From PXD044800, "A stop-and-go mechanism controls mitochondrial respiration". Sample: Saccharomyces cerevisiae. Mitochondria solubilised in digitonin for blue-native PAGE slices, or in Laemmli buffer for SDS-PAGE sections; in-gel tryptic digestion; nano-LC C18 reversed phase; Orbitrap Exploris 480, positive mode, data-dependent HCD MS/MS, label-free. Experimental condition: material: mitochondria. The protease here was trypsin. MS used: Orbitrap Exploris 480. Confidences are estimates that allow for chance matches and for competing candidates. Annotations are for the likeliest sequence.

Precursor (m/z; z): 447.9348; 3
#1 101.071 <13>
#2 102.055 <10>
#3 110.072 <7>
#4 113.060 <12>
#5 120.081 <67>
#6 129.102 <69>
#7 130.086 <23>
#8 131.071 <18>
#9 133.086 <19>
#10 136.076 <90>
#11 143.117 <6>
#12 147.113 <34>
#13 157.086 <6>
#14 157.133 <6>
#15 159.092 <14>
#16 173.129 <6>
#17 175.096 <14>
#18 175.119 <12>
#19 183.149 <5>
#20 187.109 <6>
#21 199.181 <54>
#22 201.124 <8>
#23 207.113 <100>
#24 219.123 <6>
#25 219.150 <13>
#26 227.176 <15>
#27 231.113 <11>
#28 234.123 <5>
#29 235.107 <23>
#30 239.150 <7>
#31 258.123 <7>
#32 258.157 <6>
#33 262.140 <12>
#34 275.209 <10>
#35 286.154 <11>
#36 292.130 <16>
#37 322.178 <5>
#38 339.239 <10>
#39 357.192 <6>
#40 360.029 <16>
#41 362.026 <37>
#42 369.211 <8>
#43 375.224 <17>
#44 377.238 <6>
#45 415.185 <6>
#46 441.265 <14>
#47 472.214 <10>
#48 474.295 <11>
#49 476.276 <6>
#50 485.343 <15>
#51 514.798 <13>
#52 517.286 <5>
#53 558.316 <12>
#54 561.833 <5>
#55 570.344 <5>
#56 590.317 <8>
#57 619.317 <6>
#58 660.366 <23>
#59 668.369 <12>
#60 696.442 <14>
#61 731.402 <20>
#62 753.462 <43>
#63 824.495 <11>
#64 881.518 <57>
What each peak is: y1 +K (147.113) | y2 +K (275.209) | y4 +PL (485.343) | y6 +PN (696.442) | y7 +G (753.462) | y7^2+ (377.238) | y8 +A (824.495) | y9 +G (881.518) | y9^2+ (441.265) | y10^2+ +F (514.798) | y11^2+ +S (558.316) | b2 +LL (227.176) | y1-18 (129.102) | y1-17 (130.086) | a2 (199.181) | internal SFG (292.130) | internal PLK (339.239) | imm. F (120.081)
Call: LLSFGAGPNPLKK [confident]
Calculated mass: 1340.7816 Da
Mass error: +0.7 ppm
Share of listed intensity explained: 42%
Bond coverage: 9 of 12
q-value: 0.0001
Source protein: MIOREX complex component 2 (COQ11, Q05892)
Location: 105-117
Species: Saccharomyces cerevisiae
Observed mass: 1340.783 Da
Stretches of unproven order: P8-N9, P10-L11